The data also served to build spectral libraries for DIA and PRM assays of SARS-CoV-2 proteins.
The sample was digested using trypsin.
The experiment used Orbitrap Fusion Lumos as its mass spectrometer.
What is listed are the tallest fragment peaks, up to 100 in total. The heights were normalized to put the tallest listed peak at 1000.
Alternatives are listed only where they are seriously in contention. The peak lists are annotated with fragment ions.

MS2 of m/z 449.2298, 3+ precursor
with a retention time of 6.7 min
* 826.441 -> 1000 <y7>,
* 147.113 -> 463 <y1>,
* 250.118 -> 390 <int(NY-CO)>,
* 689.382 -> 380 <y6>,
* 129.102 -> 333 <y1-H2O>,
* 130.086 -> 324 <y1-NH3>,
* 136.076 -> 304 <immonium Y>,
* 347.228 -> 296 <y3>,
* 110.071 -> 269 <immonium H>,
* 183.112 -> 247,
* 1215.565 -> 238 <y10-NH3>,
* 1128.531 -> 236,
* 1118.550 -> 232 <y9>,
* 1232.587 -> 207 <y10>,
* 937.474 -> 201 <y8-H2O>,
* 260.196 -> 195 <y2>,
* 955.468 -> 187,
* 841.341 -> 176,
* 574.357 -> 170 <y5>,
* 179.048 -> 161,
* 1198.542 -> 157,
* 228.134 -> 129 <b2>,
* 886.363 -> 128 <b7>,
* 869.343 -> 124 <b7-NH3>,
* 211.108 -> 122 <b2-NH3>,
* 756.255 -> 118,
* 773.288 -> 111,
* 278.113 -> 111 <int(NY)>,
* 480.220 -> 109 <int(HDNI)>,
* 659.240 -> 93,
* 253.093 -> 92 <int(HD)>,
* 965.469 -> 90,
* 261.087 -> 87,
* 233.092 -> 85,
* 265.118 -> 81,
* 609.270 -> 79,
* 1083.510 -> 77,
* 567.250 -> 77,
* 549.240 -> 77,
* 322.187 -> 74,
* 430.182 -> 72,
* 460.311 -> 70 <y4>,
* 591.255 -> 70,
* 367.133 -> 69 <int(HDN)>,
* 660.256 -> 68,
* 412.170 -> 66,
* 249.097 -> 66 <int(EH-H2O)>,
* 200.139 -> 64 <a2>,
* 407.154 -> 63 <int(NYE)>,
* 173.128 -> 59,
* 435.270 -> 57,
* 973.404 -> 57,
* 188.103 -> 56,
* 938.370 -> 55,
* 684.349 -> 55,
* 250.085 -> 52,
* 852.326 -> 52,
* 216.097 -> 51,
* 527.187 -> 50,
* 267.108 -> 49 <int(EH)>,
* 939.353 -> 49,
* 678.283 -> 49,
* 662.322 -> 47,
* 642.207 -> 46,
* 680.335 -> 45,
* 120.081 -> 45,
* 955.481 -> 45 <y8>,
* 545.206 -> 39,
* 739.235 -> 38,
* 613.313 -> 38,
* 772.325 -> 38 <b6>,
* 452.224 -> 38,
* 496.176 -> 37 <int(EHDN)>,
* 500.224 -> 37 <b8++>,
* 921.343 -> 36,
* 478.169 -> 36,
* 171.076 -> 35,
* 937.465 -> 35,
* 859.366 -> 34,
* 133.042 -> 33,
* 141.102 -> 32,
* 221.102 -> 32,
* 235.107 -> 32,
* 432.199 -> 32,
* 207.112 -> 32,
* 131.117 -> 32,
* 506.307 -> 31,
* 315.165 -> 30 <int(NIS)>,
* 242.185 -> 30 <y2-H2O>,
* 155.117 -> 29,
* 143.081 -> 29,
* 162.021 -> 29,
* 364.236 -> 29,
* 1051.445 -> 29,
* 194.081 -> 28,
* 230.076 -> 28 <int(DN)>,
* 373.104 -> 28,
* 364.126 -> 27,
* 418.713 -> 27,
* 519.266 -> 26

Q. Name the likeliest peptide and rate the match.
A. LNYEHDNISLK
Estimated confidence: 99%

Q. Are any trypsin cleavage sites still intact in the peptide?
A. It has none.

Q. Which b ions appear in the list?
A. b2, b6, b7 and b8.